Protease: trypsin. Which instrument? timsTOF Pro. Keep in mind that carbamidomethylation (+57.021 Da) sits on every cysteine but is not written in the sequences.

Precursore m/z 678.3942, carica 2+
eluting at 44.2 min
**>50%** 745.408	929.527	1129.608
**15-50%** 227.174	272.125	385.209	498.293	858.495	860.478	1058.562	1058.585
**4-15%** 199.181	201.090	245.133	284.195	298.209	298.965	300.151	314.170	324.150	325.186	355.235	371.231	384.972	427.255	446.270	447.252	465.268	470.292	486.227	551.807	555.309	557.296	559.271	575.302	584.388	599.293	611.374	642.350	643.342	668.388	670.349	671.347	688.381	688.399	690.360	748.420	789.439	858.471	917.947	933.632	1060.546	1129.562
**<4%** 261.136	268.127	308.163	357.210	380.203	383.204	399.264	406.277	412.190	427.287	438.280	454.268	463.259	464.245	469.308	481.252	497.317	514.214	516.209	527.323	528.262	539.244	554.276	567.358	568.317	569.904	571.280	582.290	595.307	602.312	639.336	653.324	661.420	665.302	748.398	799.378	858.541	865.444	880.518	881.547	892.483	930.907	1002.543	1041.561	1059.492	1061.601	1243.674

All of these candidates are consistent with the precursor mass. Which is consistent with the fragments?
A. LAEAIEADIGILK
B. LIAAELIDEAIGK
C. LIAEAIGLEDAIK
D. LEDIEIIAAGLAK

(C)

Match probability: 99%
Fragment annotation:
ion	m/z
y7	745.408
y11	1129.608
y9	929.527
y8	858.495
b5	498.293
y10	1058.562
b2	227.174
internal IAEA	385.209
internal AEA	272.125
y5	575.302
y6	688.381
b3	298.209
a2	199.181
internal IAE	314.170
y9^2	465.268
a5	470.292
b6	611.374
b7	668.388
y5-18	557.296
internal AIGL	355.235
internal IGL	284.195
b4	427.255
y10-17	1041.561